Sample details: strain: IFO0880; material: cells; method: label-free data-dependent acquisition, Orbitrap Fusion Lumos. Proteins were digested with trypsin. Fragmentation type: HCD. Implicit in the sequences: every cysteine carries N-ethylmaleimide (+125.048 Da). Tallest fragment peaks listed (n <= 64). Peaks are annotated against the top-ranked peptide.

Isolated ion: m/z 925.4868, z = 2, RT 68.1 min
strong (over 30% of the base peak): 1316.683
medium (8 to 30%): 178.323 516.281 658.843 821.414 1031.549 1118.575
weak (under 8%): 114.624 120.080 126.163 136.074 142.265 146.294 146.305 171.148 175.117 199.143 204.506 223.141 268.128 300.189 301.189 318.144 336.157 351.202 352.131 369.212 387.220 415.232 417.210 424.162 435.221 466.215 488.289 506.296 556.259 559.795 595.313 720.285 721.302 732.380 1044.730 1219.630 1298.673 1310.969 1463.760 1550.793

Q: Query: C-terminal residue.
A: Arginine, written R.

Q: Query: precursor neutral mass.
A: Result 1848.959 Da; calc: (m/z − 1.00728) × 2.

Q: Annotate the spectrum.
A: imm F = 120.080, imm Y = 136.074, a2 = 171.148, y1 = 175.117, b2 = 199.143, b3 = 300.189, b4-H2O = 369.212, b4 = 387.220, int. VTSF = 435.221, y9++ = 516.281, y10++ = 559.795, y5 = 595.313, y12++ = 658.843, b7 = 732.380, y7 = 821.414, y9 = 1031.549, y10 = 1118.575, y11 = 1219.630, y12-H2O = 1298.673, y12 = 1316.683, y13 = 1463.760, y14 = 1550.793

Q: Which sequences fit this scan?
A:
- VVTSFPTSPLPEGTVYR 99%

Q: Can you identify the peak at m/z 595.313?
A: mz=595.313; ion=y5; description=the last 5 residues (GTVYR), charge 1+

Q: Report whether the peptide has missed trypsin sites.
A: Zero missed sites.

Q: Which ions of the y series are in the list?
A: y1, y5, y7, y9, y10, y11, y12, y13 and y14.